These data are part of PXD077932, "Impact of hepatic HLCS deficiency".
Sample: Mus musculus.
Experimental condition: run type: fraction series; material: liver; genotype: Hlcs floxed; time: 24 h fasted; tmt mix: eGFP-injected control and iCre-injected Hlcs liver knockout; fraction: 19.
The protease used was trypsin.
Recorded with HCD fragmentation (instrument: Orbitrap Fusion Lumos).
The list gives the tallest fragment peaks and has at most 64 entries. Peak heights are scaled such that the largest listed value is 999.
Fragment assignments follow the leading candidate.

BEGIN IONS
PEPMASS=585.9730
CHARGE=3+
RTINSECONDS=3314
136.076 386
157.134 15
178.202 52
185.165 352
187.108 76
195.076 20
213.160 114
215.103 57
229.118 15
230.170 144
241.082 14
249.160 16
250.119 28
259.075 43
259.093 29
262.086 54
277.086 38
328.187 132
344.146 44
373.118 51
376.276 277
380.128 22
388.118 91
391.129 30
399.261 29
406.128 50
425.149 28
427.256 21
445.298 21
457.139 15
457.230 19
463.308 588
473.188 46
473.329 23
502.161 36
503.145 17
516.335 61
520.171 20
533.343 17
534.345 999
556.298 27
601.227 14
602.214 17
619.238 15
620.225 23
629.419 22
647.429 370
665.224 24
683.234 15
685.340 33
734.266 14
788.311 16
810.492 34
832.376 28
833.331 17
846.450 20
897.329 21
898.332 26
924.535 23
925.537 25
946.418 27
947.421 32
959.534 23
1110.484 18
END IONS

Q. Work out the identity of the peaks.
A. y1+ at 376.276, y2+ at 463.308, y3+ at 534.345, y4+ at 647.429, y5+ at 810.492, y6+ at 924.535, b2+ at 213.160, b3+ at 328.187, b4+ at 427.256, b5+ at 556.298, b6+ at 685.340, b7+ at 832.376, b8+ at 946.418, y2-H2O+ at 445.298, y3-H2O+ at 516.335, y4-H2O+ at 629.419, a2+ at 185.165, a4+ at 399.261, internal VD-CO at 187.108, internal VD at 215.103, internal VE at 229.118, internal EE-H2O at 241.082, internal EM[Oxidation]-H2O at 259.075, internal EE at 259.093, internal M[Oxidation]N at 262.086, internal EM[Oxidation] at 277.086, internal DVE at 344.146, internal EM[Oxidation]N-H2O at 373.118, internal EEM[Oxidation]-H2O at 388.118, internal EM[Oxidation]N at 391.129, internal EEM[Oxidation] at 406.128, internal M[Oxidation]NY at 425.149, internal DVEE at 473.188, internal EEM[Oxidation]N at 520.171, imm(Y) at 136.076, cleaved tag at 230.170, y6+ iso1 at 925.537, b8+ iso1 at 947.421

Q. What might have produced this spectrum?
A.
1) LVDVEEM[Oxidation]NYLASK[TMT6plex] [secure]

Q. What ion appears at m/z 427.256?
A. At m/z 427.256: b4+, corresponding to the first 4 residues (LVDV), charge 1+.

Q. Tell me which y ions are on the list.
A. y1, y2, y3, y4, y5 and y6.